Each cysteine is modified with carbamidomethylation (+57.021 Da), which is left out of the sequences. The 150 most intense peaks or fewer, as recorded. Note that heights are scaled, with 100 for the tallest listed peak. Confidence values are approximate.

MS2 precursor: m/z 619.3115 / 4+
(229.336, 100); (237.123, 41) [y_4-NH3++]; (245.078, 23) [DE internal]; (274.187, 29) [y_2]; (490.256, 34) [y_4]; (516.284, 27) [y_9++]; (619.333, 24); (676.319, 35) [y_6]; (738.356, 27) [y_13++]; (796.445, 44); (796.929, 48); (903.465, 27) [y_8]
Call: KIDEITAEVEDAEKNLGESEVR (0.90)
Formula: C103H172N28O42
Calculated monoisotopic mass: 2473.2184 Da
Precursor error: -0.6 ppm
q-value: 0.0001

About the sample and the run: This one is from Caenorhabditis elegans. Conditions of this sample: material: whole animals, neuronal proteins labelled by TurboID; genotype: pkc-1(nj3) loss of function; pan-neuronal TurboID; time: young adult; extract: streptavidin-enriched proteins, total peptides. Protein digestion was performed with trypsin. Mass spectrometer Q Exactive HF, fragmentation HCD.